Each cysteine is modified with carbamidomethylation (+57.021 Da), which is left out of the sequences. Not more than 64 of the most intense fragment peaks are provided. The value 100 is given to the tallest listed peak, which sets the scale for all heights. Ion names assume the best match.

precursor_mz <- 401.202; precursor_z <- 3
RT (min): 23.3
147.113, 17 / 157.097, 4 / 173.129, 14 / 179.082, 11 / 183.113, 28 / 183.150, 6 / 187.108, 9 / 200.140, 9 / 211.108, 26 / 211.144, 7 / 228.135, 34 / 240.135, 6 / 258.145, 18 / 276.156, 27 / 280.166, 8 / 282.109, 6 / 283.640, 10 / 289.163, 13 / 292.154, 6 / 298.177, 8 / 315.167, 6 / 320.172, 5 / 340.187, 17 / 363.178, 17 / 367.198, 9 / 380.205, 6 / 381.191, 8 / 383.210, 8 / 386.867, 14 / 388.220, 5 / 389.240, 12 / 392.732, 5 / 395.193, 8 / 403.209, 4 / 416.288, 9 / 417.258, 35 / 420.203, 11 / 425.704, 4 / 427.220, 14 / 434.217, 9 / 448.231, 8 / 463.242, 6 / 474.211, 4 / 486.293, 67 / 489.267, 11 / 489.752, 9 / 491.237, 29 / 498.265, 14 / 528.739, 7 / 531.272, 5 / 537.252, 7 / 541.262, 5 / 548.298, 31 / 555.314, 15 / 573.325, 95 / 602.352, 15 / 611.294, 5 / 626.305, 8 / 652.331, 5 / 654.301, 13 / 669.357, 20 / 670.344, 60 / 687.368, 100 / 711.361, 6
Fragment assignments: 147.113: y1, 417.258: y3, 548.298: y4, 711.361: y5, 498.265: y7++, 363.178: b2, 491.237: b3, 654.301: b4, 531.272: y4-NH3, 489.752: y7-NH3++, 474.211: b3-NH3, 179.082: a1, 463.242: a3, 626.305: a4, 448.231: int. RQY
Match: [Carbamyl]-YRQYMNRK (very likely, 85%)
Modified residues: carbamylation on the N-terminus
Chemical formula: C51H80N18O14S
Calculated monoisotopic mass: 1200.5822 Da
Matched intensity: 21%
Bonds covered: 6 of 7
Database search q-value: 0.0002
Neutral mass: 1200.584 Da

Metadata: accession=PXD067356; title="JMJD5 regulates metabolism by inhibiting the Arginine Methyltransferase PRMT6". Organisms in this study: Homo sapiens and Mus musculus. Recorded for this sample: genotype: JMJD5 wild type. Digestion of the proteins employed trypsin. Spectra from Orbitrap Fusion Lumos, fragmentation method HCD.